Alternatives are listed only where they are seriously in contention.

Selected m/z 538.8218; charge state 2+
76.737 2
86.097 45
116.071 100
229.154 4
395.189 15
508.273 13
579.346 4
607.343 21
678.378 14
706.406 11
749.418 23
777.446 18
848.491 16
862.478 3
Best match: VPPAELVAALP
Reliability: 99%
Elemental formula: C51H85N11O14 | Share of listed intensity explained: 85% | Bonds covered: 5 of 10 | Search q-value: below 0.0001 | From protein: Coproheme decarboxylase (chdC, A0A9R0NV20) | Protein positions: 220-230 | Species: Amycolatopsis mediterranei | Residues the ladder does not order: V1-L6
Fragment matches:
116.071  y1
229.154  y2
607.343  b6
706.406  b7
777.446  b8
848.491  b9
579.346  a6
395.189  int PPAE
508.273  int PPAEL
86.097  imm. L/I

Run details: The sample was prepared from Amycolatopsis mediterranei S699. The sample: material: cells. The sample was digested using trypsin. Data acquired on Q Exactive.